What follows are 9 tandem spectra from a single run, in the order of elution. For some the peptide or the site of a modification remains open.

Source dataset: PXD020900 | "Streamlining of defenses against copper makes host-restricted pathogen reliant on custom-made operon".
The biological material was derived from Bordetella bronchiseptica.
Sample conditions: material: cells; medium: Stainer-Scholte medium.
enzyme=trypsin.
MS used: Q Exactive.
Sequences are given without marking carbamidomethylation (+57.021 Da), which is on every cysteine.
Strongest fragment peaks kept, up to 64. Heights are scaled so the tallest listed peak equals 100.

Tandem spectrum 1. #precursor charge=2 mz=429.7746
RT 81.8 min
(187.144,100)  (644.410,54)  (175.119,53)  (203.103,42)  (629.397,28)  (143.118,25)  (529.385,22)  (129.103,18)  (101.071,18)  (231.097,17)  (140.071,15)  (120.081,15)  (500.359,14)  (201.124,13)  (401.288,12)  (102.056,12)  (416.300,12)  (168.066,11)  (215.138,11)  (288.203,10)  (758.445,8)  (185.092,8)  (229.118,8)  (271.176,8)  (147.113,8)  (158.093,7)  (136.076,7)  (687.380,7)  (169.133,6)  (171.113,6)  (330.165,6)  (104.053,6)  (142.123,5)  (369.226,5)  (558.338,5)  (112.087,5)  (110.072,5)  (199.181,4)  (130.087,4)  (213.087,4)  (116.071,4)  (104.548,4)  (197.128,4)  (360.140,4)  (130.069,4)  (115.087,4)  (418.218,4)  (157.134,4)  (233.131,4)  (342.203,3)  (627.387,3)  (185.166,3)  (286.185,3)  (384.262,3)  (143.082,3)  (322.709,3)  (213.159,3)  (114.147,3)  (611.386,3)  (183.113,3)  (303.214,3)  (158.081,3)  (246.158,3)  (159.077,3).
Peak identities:
| m/z | ion |
|---|---|
| 187.144 | a2 |
| 644.410 | y5 |
| 175.119 | y1 |
| 529.385 | y4 |
| 416.300 | y3 |
| 215.138 | b2 |
| 158.093 | y1-NH3 |
| 330.165 | b3 |
| 112.087 | imm R-NH3 |
| 197.128 | b2-H2O |
| 342.203 | internal-LDL |
| 627.387 | y5-NH3 |
| 286.185 | y2-NH3 |
| 322.709 | y5^2 |
| 303.214 | y2 |
Suggested sequence: TLDLLKR
Assignment confidence: 99%
PTMs: none
Monoisotopic mass: 857.5335 Da
Species: Bordetella bronchiseptica
Looks chimeric with: TEEVLLR, charge 2, m/z 430.25; its peaks: b2 231.097, y2 288.203, b3 360.140, y3 401.288, y4 500.359, y5 629.397, y6 758.445

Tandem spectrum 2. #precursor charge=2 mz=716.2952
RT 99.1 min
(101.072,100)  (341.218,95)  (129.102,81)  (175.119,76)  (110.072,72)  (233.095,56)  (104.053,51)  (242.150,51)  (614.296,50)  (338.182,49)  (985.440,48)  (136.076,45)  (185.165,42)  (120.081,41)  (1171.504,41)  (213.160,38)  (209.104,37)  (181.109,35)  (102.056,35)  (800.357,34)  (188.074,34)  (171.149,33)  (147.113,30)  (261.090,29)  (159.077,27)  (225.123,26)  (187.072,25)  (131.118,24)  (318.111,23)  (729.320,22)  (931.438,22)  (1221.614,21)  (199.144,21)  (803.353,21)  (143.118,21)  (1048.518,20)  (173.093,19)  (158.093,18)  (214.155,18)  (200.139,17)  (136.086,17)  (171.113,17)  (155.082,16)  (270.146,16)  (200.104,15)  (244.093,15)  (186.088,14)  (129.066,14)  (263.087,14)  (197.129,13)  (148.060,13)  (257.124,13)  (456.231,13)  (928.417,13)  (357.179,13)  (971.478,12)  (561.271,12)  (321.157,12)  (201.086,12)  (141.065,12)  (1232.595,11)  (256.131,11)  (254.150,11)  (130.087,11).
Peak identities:
| m/z | ion |
|---|---|
| 101.072 | imm Q |
| 175.119 | y1 |
| 233.095 | a2 |
| 104.053 | imm M |
| 614.296 | y4 |
| 338.182 | y2 |
| 985.440 | y8 |
| 136.076 | imm Y |
| 120.081 | imm F |
| 1171.504 | y10 |
| 102.056 | imm E |
| 800.357 | y6 |
| 261.090 | b2 |
| 318.111 | b3 |
| 729.320 | y5 |
| 158.093 | y1-NH3 |
| 244.093 | internal-GEG |
| 257.124 | internal-GQA |
| 928.417 | y7 |
| 321.157 | y2-NH3 |
Suggested sequence: MEGEGQADFEYR
Assignment confidence: 99%
PTMs: none
Monoisotopic mass: 1430.5772 Da
Species: Bordetella bronchiseptica

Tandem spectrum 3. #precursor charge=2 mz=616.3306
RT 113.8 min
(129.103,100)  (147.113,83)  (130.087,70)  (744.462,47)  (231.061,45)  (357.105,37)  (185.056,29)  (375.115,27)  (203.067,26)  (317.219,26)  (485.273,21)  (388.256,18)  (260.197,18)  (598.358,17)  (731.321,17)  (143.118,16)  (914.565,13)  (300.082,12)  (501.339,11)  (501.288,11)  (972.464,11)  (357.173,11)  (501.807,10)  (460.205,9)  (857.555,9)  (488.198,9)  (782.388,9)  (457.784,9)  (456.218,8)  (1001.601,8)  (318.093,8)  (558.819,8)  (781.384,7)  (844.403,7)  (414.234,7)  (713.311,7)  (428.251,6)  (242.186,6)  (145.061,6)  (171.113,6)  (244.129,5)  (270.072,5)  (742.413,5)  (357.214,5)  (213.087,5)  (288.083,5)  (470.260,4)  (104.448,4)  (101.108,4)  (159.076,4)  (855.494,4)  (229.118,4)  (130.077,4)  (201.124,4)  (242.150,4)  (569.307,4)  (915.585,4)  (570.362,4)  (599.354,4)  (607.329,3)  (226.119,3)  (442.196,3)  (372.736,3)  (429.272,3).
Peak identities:
| m/z | ion |
|---|---|
| 129.103 | y1-H2O |
| 147.113 | y1 |
| 130.087 | y1-NH3 |
| 744.462 | y7 |
| 231.061 | b2 |
| 357.105 | b4-H2O |
| 375.115 | b4 |
| 203.067 | a2 |
| 317.219 | y3 |
| 388.256 | y4 |
| 260.197 | y2 |
| 598.358 | y6-H2O |
| 731.321 | b7 |
| 143.118 | internal-GI-CO |
| 914.565 | y9 |
| 300.082 | b3-H2O |
| 501.339 | y5 |
| 972.464 | b10 |
| 460.205 | a5 |
| 857.555 | y8 |
| 488.198 | b5 |
| 457.784 | y9^2 |
| 1001.601 | y10 |
| 318.093 | b3 |
| 558.819 | y11^2 |
| 844.403 | b8 |
| 414.234 | internal-GIKD |
| 713.311 | b7-H2O |
| 428.251 | internal-KDIA |
| 242.186 | y2-H2O |
| 145.061 | internal-SG |
| 171.113 | internal-GI |
| 244.129 | internal-KD |
| 357.214 | internal-IKD |
| 101.108 | imm K |
| 229.118 | internal-DI |
| 201.124 | internal-DI-CO |
| 242.150 | internal-IAG |
| 607.329 | prec-H2O^2 |
| 372.736 | y7^2 |
| 429.272 | y8^2 |
Suggested sequence: DDSGIKDIAGLK
Assignment confidence: 99%
PTMs: none
Monoisotopic mass: 1230.6456 Da
Species: Bordetella bronchiseptica

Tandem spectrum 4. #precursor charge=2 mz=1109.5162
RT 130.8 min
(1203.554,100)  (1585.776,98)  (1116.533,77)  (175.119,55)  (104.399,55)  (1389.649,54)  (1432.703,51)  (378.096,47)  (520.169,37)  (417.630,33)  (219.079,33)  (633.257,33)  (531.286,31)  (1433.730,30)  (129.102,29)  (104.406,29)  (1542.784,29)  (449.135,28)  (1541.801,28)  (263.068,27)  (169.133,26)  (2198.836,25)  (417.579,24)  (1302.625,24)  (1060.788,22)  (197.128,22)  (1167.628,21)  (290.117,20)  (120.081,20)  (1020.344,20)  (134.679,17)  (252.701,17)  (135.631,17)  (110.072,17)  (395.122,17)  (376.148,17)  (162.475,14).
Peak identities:
| m/z | ion |
|---|---|
| 1203.554 | y11 |
| 1585.776 | y15 |
| 1116.533 | y10 |
| 175.119 | y1 |
| 1389.649 | y13 |
| 378.096 | internal-M[+15.9949]DD |
| 633.257 | b6 |
| 531.286 | y4 |
| 449.135 | internal-M[+15.9949]DDA |
| 1302.625 | y12 |
Suggested sequence: AIM[+15.9949]DDAPVSVSPNTSADEVQR
Assignment confidence: 90%
PTMs: oxidation on M3
Monoisotopic mass: 2217.0219 Da
Species: Bordetella bronchiseptica

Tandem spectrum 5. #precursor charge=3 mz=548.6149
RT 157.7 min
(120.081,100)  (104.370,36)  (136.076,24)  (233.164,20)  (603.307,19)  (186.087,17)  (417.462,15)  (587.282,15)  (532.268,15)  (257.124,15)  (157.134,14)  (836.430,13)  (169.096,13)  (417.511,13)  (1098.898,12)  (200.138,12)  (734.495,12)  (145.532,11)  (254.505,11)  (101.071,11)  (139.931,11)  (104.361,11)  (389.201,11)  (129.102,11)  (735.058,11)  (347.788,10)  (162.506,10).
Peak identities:
| m/z | ion |
|---|---|
| 120.081 | imm F |
| 603.307 | y7 |
| 186.087 | b2 |
| 587.282 | internal-PAEFAA |
| 532.268 | y6 |
| 257.124 | b3 |
| 200.138 | y2-H2O |
| 101.071 | imm Q |
| 129.102 | y1-H2O |
Suggested sequence: GQAVPAEFAAVAAGEGAK
Assignment confidence: 60%

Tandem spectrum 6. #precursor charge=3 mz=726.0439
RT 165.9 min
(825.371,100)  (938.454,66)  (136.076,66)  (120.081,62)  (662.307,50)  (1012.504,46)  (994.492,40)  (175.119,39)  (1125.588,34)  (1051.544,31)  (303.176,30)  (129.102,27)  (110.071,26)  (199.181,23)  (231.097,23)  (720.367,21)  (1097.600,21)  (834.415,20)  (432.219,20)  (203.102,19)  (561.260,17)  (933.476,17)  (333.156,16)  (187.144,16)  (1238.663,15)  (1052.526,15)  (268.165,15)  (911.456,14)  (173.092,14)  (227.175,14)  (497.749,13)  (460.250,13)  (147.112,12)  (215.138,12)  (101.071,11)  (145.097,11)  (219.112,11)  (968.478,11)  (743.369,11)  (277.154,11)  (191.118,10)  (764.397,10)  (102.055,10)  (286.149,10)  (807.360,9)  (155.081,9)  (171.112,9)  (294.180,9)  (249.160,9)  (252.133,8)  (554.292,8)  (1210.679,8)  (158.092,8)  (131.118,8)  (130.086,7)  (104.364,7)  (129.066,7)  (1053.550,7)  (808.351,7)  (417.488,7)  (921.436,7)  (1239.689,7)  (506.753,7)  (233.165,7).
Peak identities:
| m/z | ion |
|---|---|
| 825.371 | y6 |
| 938.454 | y7 |
| 136.076 | imm Y |
| 662.307 | y5 |
| 1012.504 | b10 |
| 994.492 | b10-H2O |
| 175.119 | y1 |
| 1125.588 | b11 |
| 1051.544 | y8 |
| 303.176 | y2 |
| 199.181 | internal-IL-CO |
| 231.097 | b2 |
| 720.367 | prec-NH3^3 |
| 432.219 | y3 |
| 203.102 | a2 |
| 561.260 | y4 |
| 187.144 | internal-TI-CO |
| 1238.663 | b12 |
| 911.456 | b9 |
| 173.092 | internal-AT |
| 227.175 | internal-IL |
| 497.749 | b10-H2O^2 |
| 215.138 | internal-TI |
| 101.071 | imm Q |
| 145.097 | internal-AT-CO |
| 743.369 | b7 |
| 277.154 | internal-LY |
| 102.055 | imm E |
| 286.149 | y2-NH3 |
| 807.360 | y6-H2O |
| 155.081 | internal-AT-H2O |
| 249.160 | internal-LY-CO |
| 554.292 | b11-H2O^2 |
| 1210.679 | a12 |
| 158.092 | y1-NH3 |
| 808.351 | y6-NH3 |
| 921.436 | y7-NH3 |
| 506.753 | b10^2 |
Suggested sequence: TESARPTPATILLYTEEQR
Assignment confidence: 99%
PTMs: none
Monoisotopic mass: 2175.1172 Da
Species: Bordetella bronchiseptica

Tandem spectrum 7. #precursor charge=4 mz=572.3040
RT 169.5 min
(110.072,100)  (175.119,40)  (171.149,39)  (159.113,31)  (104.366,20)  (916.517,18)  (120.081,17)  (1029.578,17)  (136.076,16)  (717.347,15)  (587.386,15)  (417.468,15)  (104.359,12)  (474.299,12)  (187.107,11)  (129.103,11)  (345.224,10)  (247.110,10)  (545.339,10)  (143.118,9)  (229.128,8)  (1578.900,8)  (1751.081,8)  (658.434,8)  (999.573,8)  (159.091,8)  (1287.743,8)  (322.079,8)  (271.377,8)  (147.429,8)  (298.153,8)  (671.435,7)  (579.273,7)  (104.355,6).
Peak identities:
| m/z | ion |
|---|---|
| 110.072 | imm H |
| 175.119 | y1 |
| 171.149 | a2 |
| 916.517 | y8 |
| 1029.578 | y9 |
| 136.076 | imm Y |
| 345.224 | y3 |
| 545.339 | y5 |
| 229.128 | y2-NH3 |
| 658.434 | y6 |
Suggested sequence: VVADDRYTSIHIEELTVVAR
Assignment confidence: 90%
PTMs: none
Monoisotopic mass: 2285.2016 Da
Species: Bordetella bronchiseptica

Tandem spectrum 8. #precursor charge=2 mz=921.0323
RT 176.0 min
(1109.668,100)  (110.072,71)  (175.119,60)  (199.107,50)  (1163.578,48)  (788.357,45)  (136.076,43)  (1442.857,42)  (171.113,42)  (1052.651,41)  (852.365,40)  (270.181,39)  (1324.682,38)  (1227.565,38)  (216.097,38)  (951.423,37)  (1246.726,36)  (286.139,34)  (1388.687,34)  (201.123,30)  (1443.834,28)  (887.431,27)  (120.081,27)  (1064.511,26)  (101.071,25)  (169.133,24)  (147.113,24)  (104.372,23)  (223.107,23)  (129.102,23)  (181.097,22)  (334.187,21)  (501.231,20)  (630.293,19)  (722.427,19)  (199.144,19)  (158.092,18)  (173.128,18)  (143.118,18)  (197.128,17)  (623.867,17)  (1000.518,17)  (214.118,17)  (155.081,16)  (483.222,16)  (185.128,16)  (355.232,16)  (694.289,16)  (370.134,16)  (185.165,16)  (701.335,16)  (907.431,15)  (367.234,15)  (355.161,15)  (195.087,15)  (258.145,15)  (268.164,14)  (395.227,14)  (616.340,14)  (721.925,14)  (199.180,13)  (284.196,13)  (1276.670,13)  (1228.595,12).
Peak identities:
| m/z | ion |
|---|---|
| 1109.668 | y10 |
| 110.072 | imm H |
| 175.119 | y1 |
| 1442.857 | y13 |
| 1052.651 | y9 |
| 270.181 | a3 |
| 1246.726 | y11 |
| 201.123 | b2 |
| 101.071 | imm Q |
| 334.187 | internal-PVH |
| 722.427 | y13^2 isotope |
| 158.092 | y1-NH3 |
| 173.128 | a2 |
| 623.867 | y11^2 |
| 268.164 | internal-GPL |
| 395.227 | internal-PTPV |
| 616.340 | y5 |
| 721.925 | y13^2 |
Suggested sequence: VTPTPVHGPLLLLAQER
Assignment confidence: 90%
PTMs: none
Monoisotopic mass: 1840.0571 Da
Species: Bordetella bronchiseptica

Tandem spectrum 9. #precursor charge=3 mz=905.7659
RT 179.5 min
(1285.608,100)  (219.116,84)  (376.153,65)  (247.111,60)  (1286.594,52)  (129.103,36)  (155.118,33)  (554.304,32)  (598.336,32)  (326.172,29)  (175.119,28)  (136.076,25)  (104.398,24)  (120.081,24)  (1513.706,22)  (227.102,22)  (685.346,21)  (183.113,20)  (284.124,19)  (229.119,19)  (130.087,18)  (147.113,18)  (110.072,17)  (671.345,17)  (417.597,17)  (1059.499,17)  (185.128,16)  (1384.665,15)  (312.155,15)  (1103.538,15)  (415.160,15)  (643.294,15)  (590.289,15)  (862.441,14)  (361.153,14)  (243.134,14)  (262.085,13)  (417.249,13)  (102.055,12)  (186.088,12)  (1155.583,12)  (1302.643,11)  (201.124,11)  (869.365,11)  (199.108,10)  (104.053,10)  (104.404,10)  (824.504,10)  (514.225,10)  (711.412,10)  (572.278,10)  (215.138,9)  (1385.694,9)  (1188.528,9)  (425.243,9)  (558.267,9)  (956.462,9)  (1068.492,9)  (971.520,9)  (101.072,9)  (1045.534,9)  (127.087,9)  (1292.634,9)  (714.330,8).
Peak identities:
| m/z | ion |
|---|---|
| 1285.608 | y12 |
| 219.116 | a2 |
| 376.153 | b3 |
| 247.111 | b2 |
| 129.103 | y1-H2O |
| 554.304 | y5 |
| 326.172 | internal-EVP |
| 1513.706 | y14 |
| 227.102 | internal-PE |
| 685.346 | y6 |
| 183.113 | b2-CH4SO |
| 284.124 | internal-PEG |
| 229.119 | internal-VE |
| 130.087 | y1-NH3 |
| 147.113 | y1 |
| 110.072 | imm H |
| 671.345 | b6-H2O |
| 1059.499 | y10 |
| 1384.665 | y13 |
| 312.155 | b3-CH4SO |
| 415.160 | internal-DGNQ |
| 643.294 | y12^2 |
| 590.289 | b5 |
| 243.134 | internal-EL |
| 417.249 | y4 |
| 102.055 | imm E |
| 201.124 | internal-TV |
| 199.108 | internal-PE-CO |
| 104.053 | imm M |
| 572.278 | b5-H2O |
| 215.138 | internal-LT |
| 1188.528 | y11 |
| 425.243 | b4-CH4SO |
| 956.462 | y18^2 |
| 101.072 | imm Q |
Suggested sequence: M[+15.9949]VELTVDGNQVEVPEGSMVMHAAQK
Assignment confidence: 99%
PTMs: oxidation on M1
Monoisotopic mass: 2714.2714 Da
Species: Bordetella bronchiseptica